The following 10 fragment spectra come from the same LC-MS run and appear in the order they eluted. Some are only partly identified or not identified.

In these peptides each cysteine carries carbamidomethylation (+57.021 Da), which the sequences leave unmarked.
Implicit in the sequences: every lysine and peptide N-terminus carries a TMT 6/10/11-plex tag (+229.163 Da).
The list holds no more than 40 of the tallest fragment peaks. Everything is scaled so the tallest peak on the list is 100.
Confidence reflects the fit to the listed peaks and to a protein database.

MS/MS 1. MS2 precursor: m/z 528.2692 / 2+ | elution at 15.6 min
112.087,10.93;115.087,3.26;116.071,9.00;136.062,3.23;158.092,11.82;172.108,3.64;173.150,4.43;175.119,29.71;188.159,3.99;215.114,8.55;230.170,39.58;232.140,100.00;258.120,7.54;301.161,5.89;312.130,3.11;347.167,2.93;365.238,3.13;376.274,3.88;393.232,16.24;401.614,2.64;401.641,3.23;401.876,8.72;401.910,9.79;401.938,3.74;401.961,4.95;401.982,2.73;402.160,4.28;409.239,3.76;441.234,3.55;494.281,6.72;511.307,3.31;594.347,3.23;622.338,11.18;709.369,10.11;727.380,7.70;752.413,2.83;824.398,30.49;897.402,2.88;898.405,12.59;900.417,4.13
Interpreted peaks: none
Top candidate: not identified

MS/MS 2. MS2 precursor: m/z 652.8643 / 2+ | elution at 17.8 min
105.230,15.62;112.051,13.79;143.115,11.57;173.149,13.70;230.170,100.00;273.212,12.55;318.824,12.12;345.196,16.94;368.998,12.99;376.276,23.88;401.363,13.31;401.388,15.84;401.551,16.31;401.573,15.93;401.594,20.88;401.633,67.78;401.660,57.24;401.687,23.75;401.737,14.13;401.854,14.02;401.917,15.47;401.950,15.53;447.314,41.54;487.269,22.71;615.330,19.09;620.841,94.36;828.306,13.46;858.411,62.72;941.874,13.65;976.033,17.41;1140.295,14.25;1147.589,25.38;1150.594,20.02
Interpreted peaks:
376.28: y1
447.31: y2
345.20: b1
487.27: b3
615.33: b4
858.41: b6
230.17: cleaved tag
Top candidate: DAAQQDAK (75%)

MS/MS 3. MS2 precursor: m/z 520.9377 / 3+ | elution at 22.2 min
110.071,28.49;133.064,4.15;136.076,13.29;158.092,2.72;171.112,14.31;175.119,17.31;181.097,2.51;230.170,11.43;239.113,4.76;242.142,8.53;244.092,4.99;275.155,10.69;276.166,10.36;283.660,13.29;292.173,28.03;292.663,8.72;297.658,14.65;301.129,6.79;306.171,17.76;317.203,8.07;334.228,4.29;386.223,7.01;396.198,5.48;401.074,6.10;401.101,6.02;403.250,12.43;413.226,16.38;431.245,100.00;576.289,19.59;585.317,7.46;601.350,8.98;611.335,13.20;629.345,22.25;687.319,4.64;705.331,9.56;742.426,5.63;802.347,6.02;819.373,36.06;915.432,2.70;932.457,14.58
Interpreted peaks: none
Top candidate: no reliable match

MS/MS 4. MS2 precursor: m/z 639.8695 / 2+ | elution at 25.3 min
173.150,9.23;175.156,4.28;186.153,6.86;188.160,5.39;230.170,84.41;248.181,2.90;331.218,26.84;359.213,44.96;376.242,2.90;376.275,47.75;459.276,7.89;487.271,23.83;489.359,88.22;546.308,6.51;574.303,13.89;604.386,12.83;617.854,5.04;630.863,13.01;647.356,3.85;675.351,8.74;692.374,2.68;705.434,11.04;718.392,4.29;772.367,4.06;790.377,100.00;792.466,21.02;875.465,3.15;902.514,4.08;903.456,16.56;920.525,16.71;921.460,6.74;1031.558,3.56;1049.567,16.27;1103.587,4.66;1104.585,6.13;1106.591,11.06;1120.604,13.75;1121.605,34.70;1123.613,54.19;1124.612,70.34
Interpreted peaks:
376.28: y1
489.36: y2
604.39: y3
705.43: y4
792.47: y5
920.53: y6
359.21: b1
487.27: b2
574.30: b3
675.35: b4
790.38: b5
903.46: b6
902.51: y6-H2O
772.37: b5-H2O
331.22: a1
459.28: a2
546.31: a3
647.36: a4
875.47: a6
630.86: p-H2O++
230.17: cleaved tag
Top candidate: EQSTDIK (95%)
Modifications: only the fixed ones | Order not shown by the fragments: none

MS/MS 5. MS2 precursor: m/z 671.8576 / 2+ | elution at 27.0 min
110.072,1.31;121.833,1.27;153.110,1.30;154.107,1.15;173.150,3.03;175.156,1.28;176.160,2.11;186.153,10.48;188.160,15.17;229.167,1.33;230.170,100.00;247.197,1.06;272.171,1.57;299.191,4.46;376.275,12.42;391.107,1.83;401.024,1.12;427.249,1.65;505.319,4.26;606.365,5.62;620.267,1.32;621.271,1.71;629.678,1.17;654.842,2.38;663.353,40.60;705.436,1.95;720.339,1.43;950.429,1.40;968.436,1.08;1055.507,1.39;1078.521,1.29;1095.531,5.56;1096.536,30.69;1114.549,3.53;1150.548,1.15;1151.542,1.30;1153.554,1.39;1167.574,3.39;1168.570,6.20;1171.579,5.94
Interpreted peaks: none
Top candidate: no peptide assigned

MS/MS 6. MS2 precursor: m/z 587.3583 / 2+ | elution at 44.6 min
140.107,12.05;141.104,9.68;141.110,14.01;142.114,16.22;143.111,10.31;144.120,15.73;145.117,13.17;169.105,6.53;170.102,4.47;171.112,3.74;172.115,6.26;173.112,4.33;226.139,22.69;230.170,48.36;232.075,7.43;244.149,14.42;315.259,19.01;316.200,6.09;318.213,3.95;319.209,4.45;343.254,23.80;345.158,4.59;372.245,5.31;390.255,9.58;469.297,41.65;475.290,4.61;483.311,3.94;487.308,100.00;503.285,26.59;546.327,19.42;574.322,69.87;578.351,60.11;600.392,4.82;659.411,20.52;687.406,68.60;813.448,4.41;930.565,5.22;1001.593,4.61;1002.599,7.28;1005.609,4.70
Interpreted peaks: none
Top candidate: unassigned

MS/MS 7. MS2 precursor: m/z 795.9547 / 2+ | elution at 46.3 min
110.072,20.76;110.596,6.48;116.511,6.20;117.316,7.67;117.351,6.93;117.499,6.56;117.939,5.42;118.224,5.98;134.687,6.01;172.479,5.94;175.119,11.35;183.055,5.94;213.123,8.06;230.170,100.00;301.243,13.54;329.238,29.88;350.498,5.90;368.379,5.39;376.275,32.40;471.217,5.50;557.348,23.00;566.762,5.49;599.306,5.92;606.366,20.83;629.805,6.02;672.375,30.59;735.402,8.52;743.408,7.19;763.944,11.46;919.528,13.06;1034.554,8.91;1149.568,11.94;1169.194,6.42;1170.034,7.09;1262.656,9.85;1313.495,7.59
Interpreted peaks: none
Top candidate: no peptide assigned

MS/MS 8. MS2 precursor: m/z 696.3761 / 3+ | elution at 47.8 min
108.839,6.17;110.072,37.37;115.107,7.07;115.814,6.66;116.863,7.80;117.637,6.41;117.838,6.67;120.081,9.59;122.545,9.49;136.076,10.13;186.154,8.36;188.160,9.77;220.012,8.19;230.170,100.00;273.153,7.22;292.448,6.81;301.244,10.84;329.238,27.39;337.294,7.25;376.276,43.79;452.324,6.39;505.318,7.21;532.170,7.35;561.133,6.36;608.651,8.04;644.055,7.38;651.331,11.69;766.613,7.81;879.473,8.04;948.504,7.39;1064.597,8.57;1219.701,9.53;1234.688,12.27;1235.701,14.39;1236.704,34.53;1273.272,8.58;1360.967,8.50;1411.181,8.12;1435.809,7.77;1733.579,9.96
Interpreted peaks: none
Top candidate: no peptide assigned

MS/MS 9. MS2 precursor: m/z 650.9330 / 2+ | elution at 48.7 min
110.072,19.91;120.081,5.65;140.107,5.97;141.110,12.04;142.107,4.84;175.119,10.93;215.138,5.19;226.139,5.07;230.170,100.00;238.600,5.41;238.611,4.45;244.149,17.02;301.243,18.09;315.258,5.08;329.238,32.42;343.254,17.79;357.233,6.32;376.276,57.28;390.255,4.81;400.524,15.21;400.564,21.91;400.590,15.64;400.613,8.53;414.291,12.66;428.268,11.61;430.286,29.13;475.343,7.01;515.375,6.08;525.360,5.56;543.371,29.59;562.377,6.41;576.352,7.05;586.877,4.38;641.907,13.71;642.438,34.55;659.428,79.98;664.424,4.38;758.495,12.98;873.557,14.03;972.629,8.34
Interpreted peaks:
376.28: y1
475.34: y2
562.38: y3
659.43: y4
758.50: y5
972.63: y7
329.24: b1
430.29: b2
543.37: b3
642.44: b4
525.36: b3-H2O
301.24: a1
515.38: a3
215.14: int TI
230.17: cleaved tag
Top candidate: VTIVPSVK (98%)
Modifications: only the fixed ones | Order not shown by the fragments: none

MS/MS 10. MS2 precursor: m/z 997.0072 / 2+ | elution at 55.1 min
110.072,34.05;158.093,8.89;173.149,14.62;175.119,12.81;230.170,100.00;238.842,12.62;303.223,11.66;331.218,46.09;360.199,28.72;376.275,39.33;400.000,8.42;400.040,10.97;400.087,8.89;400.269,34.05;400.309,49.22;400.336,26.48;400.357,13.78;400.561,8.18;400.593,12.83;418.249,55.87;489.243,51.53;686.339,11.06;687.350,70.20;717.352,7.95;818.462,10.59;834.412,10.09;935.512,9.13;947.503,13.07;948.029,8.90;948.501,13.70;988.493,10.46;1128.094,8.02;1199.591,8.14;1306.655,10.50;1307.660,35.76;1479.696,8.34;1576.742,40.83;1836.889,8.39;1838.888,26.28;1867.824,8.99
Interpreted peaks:
175.12: y1
360.20: y3
489.24: y4
717.35: y6
1306.66: y11
331.22: b1
418.25: b2
687.35: b5
834.41: b6
947.50: b7
158.09: y1-NH3
303.22: a1
988.49: p-NH3++
230.17: cleaved tag
948.50: b7 13C
Top candidate: TSPGDFIVTEIDEQGR (99%)
Modifications: only the fixed ones | Order not shown by the fragments: P3-D5, V8-E10, I11-D12, Q14-G15

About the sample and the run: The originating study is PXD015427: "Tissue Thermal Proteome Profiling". Source species: Rattus norvegicus. For digestion, trypsin was used. Spectra from Q Exactive, fragmentation method HCD.